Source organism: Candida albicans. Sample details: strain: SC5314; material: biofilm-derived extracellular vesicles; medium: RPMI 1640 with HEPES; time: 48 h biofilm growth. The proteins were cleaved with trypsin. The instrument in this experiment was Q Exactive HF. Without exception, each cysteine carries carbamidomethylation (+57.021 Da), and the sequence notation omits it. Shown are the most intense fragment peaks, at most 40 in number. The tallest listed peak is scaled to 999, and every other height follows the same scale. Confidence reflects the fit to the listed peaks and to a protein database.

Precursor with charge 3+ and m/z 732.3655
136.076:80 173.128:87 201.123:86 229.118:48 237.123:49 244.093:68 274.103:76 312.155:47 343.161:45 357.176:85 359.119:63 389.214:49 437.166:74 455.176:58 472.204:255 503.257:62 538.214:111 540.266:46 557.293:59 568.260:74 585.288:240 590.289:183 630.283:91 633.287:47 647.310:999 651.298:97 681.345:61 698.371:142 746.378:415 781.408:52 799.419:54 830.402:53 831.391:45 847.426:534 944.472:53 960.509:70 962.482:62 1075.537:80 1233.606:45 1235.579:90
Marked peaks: 389.214 -> y3+ +NQK | 503.257 -> y4+ +N | 590.289 -> y5+ +S | 647.310 -> y6+ +G | 746.378 -> y7+ +V | 847.426 -> y8+ +T | 960.509 -> y9+ +I | 1075.537 -> y10+ +D | 1233.606 -> y12+ +SA | 229.118 -> b2+ +LD | 343.161 -> b3+ +N | 472.204 -> b4+ +E | 585.288 -> b5+ +I | 698.371 -> b6+ +I | 799.419 -> b7+ +T | 962.482 -> b8+ +Y | 1235.579 -> b11+ +SAD | 630.283 -> y6-NH3+ | 830.402 -> y8-NH3+ | 455.176 -> b4-NH3+ | 568.260 -> b5-NH3+ | 681.345 -> b6-NH3+ | 781.408 -> b7-H2O+ | 944.472 -> b8-H2O+ | 201.123 -> a2+ | 557.293 -> a5+ | 244.093 -> internal-NE | 274.103 -> internal-SAD | 357.176 -> internal-NEI | 359.119 -> internal-DNE | 437.166 -> internal-YSAD | 136.076 -> Y immonium
Putative peptide: LDNEIITYSADITVGSNNQK
Conf.: secure
Elemental formula: C93H151N25O36 | Precursor mass error: -0.3 ppm | Bond coverage: 15 of 19 | Source protein: Secreted aspartic protease 6 (SAP6, Q5AC08) | Residues: 83-102 | Stretches of unproven order: L1-D2, S9-A10, N18-K20